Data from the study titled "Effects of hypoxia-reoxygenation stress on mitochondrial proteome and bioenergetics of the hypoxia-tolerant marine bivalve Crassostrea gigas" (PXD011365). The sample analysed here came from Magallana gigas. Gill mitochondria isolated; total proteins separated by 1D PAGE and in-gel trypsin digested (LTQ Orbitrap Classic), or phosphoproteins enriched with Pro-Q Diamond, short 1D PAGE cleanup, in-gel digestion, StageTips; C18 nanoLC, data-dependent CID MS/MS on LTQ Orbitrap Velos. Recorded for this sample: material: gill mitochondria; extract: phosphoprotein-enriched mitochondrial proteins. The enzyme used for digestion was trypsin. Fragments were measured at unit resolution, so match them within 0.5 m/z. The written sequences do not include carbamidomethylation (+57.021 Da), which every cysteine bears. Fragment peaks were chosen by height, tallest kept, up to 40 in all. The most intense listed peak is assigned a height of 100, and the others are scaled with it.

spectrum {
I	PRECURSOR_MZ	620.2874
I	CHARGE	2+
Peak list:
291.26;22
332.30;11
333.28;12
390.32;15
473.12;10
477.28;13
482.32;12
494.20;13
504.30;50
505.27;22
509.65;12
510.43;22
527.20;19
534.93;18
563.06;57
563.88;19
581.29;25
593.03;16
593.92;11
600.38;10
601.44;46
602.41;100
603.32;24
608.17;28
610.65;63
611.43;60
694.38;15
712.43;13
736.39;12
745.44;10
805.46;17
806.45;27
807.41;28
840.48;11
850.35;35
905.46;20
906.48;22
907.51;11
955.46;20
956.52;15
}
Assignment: EFINQMDGTGK
Estimated probability: 99%
Could also be: -
Modifications: none | Chemical formula: C52H82N14O19S | Calculated mass: 1238.5601 Da | Precursor error: +0.1 ppm | Cleavages seen: 5 of 10 | Stretches of unproven order: E1-F2, D7-K11
Fragment matches: b3 (390.32) | y5 (477.28) | y9 2+ (482.32) | b4 (504.30) | b4 isotope (505.27) | y6 (608.17) | y7 (736.39) | b6-H2O (745.44) | y8 (850.35)